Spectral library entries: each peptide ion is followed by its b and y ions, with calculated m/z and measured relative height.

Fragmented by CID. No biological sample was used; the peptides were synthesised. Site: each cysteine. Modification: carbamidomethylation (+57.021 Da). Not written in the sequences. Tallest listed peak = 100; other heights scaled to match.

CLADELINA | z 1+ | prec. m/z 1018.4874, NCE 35
peak(345.159, 2) (b3)
peak(460.186, 6) (b4)
peak(559.309, 4) (y5)
peak(589.229, 9) (b5)
peak(674.336, 11) (y6)
peak(702.313, 41) (b6)
peak(745.373, 4) (y7)
peak(815.397, 100) (b7)
peak(858.457, 11) (y8)
peak(929.440, 68) (b8)

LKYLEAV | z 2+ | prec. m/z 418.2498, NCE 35
peak(118.086, 1) (y1)
peak(189.123, 30) (y2)
peak(242.186, 60) (b2)
peak(318.166, 36) (y3)
peak(359.710, 36) (b6²⁺)
peak(361.708, 2) (y6²⁺)
peak(405.250, 7) (b3)
peak(431.250, 4) (y4)
peak(518.334, 52) (b4)
peak(594.313, 90) (y5)
peak(647.376, 50) (b5)
peak(718.413, 100) (b6)
peak(722.408, 17) (y6)

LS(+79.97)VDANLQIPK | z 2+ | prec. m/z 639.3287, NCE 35
peak(244.166, 100) (y2)
peak(281.090, 7) (b2)
peak(299.700, 1) (y5²⁺)
peak(357.250, 37) (y3)
peak(380.158, 6) (b3)
peak(449.753, 3) (y8²⁺)
peak(485.308, 29) (y4)
peak(495.185, 19) (b4)
peak(499.287, 11) (y9²⁺)
peak(566.222, 6) (b5)
peak(582.787, 37) (y10²⁺)
peak(598.392, 35) (y5)
peak(680.265, 6) (b6)
peak(712.435, 37) (y6)
peak(783.472, 32) (y7)
peak(793.349, 5) (b7)
peak(898.499, 36) (y8)
peak(921.408, 10) (b8)
peak(997.568, 20) (y9)
peak(1034.492, 33) (b9)
peak(1131.545, 4) (b10)
peak(1164.566, 2) (y10)

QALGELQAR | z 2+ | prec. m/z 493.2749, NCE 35
peak(200.103, 9) (b2)
peak(246.156, 36) (y2)
peak(313.187, 18) (b3)
peak(374.215, 45) (y3)
peak(393.727, 64) (y7²⁺)
peak(487.299, 100) (y4)
peak(616.341, 27) (y5)
peak(673.363, 64) (y6)
peak(786.447, 36) (y7)

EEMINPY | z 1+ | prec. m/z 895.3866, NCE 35
peak(259.092, 2) (b2)
peak(279.134, 14) (y2)
peak(390.133, 14) (b3)
peak(393.177, 41) (y3)
peak(503.217, 10) (b4)
peak(506.261, 6) (y4)
peak(617.260, 100) (b5)
peak(637.301, 8) (y5)
peak(714.313, 31) (b6)

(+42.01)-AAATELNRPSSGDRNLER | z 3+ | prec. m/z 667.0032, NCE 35
peak(256.129, 14) (b3)
peak(344.198, 2) (y5²⁺)
peak(357.177, 7) (b4)
peak(473.739, 2) (y8²⁺)
peak(486.219, 9) (b5)
peak(531.289, 1) (y4)
peak(565.781, 3) (y10²⁺)
peak(570.786, 5) (b11²⁺)
peak(599.304, 16) (b6)
peak(643.832, 49) (y11²⁺)
peak(656.810, 3) (b13²⁺)
peak(687.390, 3) (y5)
peak(700.853, 42) (y12²⁺)
peak(713.346, 3) (b7)
peak(734.861, 5) (b14²⁺)
peak(757.395, 71) (y13²⁺)
peak(791.882, 2) (b15²⁺)
peak(802.417, 1) (y6)
peak(821.916, 54) (y14²⁺)
peak(848.424, 4) (b16²⁺)
peak(869.448, 1) (b8)
peak(872.440, 100) (y15²⁺)
peak(907.959, 27) (y16²⁺)
peak(912.945, 9) (b17²⁺)
peak(943.477, 8) (y17²⁺)
peak(1468.714, 1) (b14)

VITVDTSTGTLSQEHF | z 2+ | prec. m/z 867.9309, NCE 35
peak(303.145, 3) (y2)
peak(314.207, 5) (b3)
peak(413.276, 2) (b4)
peak(432.188, 5) (y3)
peak(510.243, 4) (y9²⁺)
peak(528.303, 12) (b5)
peak(553.759, 3) (y10²⁺)
peak(560.246, 12) (y4)
peak(604.283, 2) (y11²⁺)
peak(629.350, 15) (b6)
peak(647.278, 78) (y5)
peak(661.797, 7) (y12²⁺)
peak(711.331, 12) (y13²⁺)
peak(716.383, 11) (b7)
peak(760.362, 26) (y6)
peak(761.855, 38) (y14²⁺)
peak(785.391, 100) (b15²⁺)
peak(817.430, 10) (b8)
peak(818.397, 15) (y15²⁺)
peak(861.410, 5) (y7)
peak(918.432, 58) (y8)
peak(975.499, 8) (b10)
peak(1019.479, 39) (y9)
peak(1088.583, 16) (b11)
peak(1106.511, 27) (y10)
peak(1175.615, 5) (b12)
peak(1207.559, 23) (y11)
peak(1303.674, 5) (b13)
peak(1322.586, 34) (y12)
peak(1421.654, 9) (y13)
peak(1432.717, 1) (b14)
peak(1522.702, 10) (y14)

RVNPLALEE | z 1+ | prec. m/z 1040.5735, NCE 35
peak(370.220, 4) (b3)
peak(461.224, 1) (y4)
peak(467.272, 2) (b4)
peak(580.357, 3) (b5)
peak(651.394, 7) (b6)
peak(671.361, 6) (y6)
peak(764.478, 12) (b7)
peak(785.404, 1) (y7)
peak(893.520, 100) (b8)

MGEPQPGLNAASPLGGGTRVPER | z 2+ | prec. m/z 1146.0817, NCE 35
peak(401.214, 5) (y3)
peak(500.283, 3) (y4)
peak(543.223, 1) (b5)
peak(569.820, 1) (y11²⁺)
peak(697.297, 1) (b7)
peak(741.395, 1) (y15²⁺)
peak(757.432, 1) (y6)
peak(797.937, 4) (y16²⁺)
peak(810.381, 2) (b8)
peak(814.453, 2) (y7)
peak(826.447, 1) (y17²⁺)
peak(871.474, 2) (y8)
peak(874.974, 13) (y18²⁺)
peak(896.444, 3) (b19²⁺)
peak(924.424, 5) (b9)
peak(928.496, 3) (y9)
peak(939.003, 2) (y19²⁺)
peak(987.529, 100) (y20²⁺)
peak(995.461, 1) (b10)
peak(1041.580, 1) (y10)
peak(1052.051, 5) (y21²⁺)
peak(1059.026, 2) (b22²⁺)
peak(1066.499, 3) (b11)
peak(1225.665, 2) (y12)
peak(1250.583, 1) (b13)
peak(1296.702, 1) (y13)
peak(1363.667, 1) (b14)
peak(1367.739, 2) (y14)
peak(1420.689, 1) (b15)
peak(1651.887, 1) (y17)
peak(1890.949, 2) (b20)

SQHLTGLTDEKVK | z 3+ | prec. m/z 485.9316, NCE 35
peak(216.098, 9) (b2)
peak(246.181, 2) (y2)
peak(252.163, 3) (y4²⁺)
peak(309.676, 3) (y5²⁺)
peak(353.157, 4) (b3)
peak(360.200, 26) (y6²⁺)
peak(369.201, 3) (b7²⁺)
peak(374.276, 4) (y3)
peak(416.742, 2) (y7²⁺)
peak(419.725, 6) (b8²⁺)
peak(445.253, 5) (y8²⁺)
peak(466.241, 3) (b4)
peak(477.238, 6) (b9²⁺)
peak(495.777, 2) (y9²⁺)
peak(503.319, 7) (y4)
peak(541.759, 1) (b10²⁺)
peak(552.319, 14) (y10²⁺)
peak(567.289, 3) (b5)
peak(605.807, 5) (b11²⁺)
peak(618.346, 21) (y5)
peak(620.848, 100) (y11²⁺)
peak(624.310, 6) (b6)
peak(655.341, 13) (b12²⁺)
peak(719.393, 21) (y6)
peak(737.394, 11) (b7)
peak(889.499, 2) (y8)
peak(953.469, 2) (b9)
peak(990.547, 2) (y9)